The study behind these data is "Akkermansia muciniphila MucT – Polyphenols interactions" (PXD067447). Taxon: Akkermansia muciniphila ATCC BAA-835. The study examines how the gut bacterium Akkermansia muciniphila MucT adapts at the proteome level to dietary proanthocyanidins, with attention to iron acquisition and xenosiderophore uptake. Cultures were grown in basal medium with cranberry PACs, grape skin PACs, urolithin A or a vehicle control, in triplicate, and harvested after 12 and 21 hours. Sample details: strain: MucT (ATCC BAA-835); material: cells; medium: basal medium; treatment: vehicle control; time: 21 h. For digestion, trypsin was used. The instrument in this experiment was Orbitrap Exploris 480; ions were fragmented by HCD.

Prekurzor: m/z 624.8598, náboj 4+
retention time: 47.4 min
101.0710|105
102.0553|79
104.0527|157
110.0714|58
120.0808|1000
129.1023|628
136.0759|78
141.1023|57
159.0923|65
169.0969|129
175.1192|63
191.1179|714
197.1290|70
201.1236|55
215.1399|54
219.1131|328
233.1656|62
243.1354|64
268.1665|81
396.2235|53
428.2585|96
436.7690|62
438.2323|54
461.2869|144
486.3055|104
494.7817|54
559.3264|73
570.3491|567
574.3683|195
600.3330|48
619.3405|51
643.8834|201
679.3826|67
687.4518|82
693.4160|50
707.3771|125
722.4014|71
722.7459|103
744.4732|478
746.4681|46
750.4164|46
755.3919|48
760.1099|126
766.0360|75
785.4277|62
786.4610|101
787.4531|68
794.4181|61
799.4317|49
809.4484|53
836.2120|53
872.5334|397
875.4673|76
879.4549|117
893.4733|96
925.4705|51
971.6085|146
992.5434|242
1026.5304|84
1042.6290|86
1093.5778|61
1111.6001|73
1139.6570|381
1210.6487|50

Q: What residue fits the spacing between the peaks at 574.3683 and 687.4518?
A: Gap 113.0835: leucine or isoleucine (L/I), residue mass 113.0841.

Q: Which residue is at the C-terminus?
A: K, lysine.

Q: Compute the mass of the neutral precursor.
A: It comes to 2495.410 Da, via (m/z − 1.00728) × 4.

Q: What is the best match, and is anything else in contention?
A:
1) AFLELDHVSVVFPAVQGLLSARK: 90%

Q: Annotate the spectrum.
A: 461.2869 [y(4)]; 574.3683 [y(5)]; 687.4518 [y(6)]; 744.4732 [y(7)]; 872.5334 [y(8)]; 436.7690 [y(8)++]; 971.6085 [y(9)]; 486.3055 [y(9)++]; 1042.6290 [y(10)]; 570.3491 [y(11)++]; 643.8834 [y(12)++]; 693.4160 [y(13)++]; 786.4610 [y(15)++]; 679.3826 [y(19)+++]; 722.4014 [y(20)+++]; 1139.6570 [y(21)++]; 760.1099 [y(21)+++]; 219.1131 [b(2)]; 925.4705 [b(8)]; 1111.6001 [b(10)]; 1210.6487 [b(11)]; 129.1023 [y(1)-H2O]; 428.2585 [y(8)-NH3++]; 1093.5778 [b(10)-H2O]; 191.1179 [a(2)]; 141.1023 [internal-PA-CO]; 169.0969 [internal-PA]; 201.1236 [internal-LS]; 215.1399 [internal-LE-CO]; 243.1354 [internal-LE]; 268.1665 [internal-PAV]; 396.2235 [internal-PAVQ]; 101.0710 [Q immonium]; 102.0553 [E immonium]; 110.0714 [H immonium]; 120.0808 [F immonium]

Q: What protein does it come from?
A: ABC transporter related (Amuc_0672, B2UPX4), residues 2 to 24.

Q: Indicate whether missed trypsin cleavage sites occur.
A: 1 found, after R22.